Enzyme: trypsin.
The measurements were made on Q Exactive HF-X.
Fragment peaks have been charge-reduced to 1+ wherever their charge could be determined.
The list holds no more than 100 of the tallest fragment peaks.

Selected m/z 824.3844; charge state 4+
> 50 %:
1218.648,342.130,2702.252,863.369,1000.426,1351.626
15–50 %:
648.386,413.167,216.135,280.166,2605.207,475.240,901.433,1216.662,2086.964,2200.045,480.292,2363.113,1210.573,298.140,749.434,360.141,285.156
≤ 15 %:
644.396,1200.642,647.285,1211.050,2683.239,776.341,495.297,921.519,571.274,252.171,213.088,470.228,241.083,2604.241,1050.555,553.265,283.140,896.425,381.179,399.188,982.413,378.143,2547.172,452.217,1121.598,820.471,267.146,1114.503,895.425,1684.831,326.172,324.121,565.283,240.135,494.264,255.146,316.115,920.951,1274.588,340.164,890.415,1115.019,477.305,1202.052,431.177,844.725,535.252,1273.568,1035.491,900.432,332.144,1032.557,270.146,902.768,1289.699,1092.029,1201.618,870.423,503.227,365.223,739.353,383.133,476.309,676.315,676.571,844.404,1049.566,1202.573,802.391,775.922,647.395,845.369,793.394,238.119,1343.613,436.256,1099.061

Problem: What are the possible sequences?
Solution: SKS[+79.9663]PIPGQGYLGTERPSSVSSVHSEGDYHR
ID confidence: 95%

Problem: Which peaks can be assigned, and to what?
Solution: b2 216.135 | PGQ internal 283.140 | b3-H3PO4 285.156 | PGQG internal 340.164 | S[+79.9663]PI internal 378.143 | b3 383.133 | y3 475.240 | b5-H3PO4 495.297 | PGQGY internal 503.227 | y5 647.285 | b14-H2O^2 739.353 | y6 776.341 | y7-H2O 845.369 | y7 863.369 | y16^2 900.432 | y25^3 901.433 | y8-H2O 982.413 | y8 1000.426 | y20-NH3^2 1092.029 | b22-H3PO4^2 1099.061 | y22-NH3^2 1202.052 | y22^2 1210.573 | y11 1273.568 | y23^2 1274.588 | y25^2 1351.626 | y19 2086.964 | y20 2200.045 | y21 2363.113 | y24 2605.207 | y25 2702.252

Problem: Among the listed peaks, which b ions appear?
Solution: b2 and b3.

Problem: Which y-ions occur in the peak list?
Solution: y3, y5, y6, y7, y8, y11, y16, y19, y20, y21, y22, y23, y24 and y25.

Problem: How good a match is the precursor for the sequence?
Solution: Taking 824.3848 as the calculated m/z, the error equals -0.5 ppm.

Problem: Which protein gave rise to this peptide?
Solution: Nuclear receptor corepressor 1 (NCOR1, O75376), residues 2335 to 2364.